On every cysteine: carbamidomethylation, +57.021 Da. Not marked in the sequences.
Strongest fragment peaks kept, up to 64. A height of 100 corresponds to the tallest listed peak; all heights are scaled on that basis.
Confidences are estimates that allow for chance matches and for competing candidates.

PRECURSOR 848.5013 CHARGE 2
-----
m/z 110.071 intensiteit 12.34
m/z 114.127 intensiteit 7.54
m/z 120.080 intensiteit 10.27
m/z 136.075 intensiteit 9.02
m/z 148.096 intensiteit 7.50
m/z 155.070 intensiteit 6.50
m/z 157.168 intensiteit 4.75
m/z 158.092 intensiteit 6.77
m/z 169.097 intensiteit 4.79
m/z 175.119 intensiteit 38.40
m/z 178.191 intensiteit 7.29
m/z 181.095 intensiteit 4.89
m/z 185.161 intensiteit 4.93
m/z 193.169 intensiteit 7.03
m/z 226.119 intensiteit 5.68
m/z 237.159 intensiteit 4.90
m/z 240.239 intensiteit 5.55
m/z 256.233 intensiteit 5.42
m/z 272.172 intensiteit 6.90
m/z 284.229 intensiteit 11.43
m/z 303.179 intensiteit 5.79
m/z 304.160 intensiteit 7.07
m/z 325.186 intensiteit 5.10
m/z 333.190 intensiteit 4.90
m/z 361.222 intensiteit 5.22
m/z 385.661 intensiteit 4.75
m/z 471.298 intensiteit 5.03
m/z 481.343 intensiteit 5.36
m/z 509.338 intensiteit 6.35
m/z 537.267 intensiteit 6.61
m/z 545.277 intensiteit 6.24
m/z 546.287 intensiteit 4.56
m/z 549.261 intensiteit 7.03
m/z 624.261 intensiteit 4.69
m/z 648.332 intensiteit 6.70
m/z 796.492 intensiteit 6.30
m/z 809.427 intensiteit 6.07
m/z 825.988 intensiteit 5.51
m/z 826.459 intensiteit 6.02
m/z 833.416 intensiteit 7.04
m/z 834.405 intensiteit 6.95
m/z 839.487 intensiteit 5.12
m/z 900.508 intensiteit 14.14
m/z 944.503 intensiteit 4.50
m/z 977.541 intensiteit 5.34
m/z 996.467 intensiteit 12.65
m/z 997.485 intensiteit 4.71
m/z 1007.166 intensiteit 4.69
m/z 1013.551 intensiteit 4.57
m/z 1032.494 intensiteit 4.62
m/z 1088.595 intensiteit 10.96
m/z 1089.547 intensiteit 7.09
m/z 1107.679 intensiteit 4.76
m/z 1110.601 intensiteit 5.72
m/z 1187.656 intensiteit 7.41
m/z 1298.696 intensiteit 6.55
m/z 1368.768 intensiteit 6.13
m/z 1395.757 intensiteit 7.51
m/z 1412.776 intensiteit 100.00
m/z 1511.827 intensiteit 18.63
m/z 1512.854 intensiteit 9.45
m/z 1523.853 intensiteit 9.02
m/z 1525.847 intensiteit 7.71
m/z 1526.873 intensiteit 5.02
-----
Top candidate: [+28.0313]-K[+28.0313]VPQVSTPTLVEVSR [90%]
Modified residues: dimethylation on the N-terminus and dimethylation on K1
Formula: C76H134N20O23
Bonds covered: 8 of 14
Precursor neutral mass: 1694.988 Da
Order not shown by the fragments: P3-Q4, S6-T7, P8-L10, V11-E12, V13-S14
Interpreted peaks:
175.119  y1 +R
361.222  y3 +VS
900.508  y8
1088.595  y10 +ST
1187.656  y11 +V
1412.776  y13 +PQ
1511.827  y14 +V
284.229  b2 +[+28.0313]-K[+28.0313]V
509.338  b4 +PQ
796.492  b7 +VST
1107.679  b10 +PTL
158.092  y1-NH3
1298.696  y12-NH3
1395.757  y13-NH3
157.168  a1
839.487  parent-H2O^2
226.119  int. PQ
325.186  int. VPQ

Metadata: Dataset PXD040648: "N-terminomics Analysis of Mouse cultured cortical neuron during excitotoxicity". Species: Mus musculus. Sample details: strain: C57BL/6; material: primary cortical neurons (embryonic, 7 days in vitro); medium: neurobasal medium with B27; extract: N-terminal peptide enrichment (TAILS); fraction: fraction 1. enzyme=trypsin. Acquired on LTQ Orbitrap with HCD.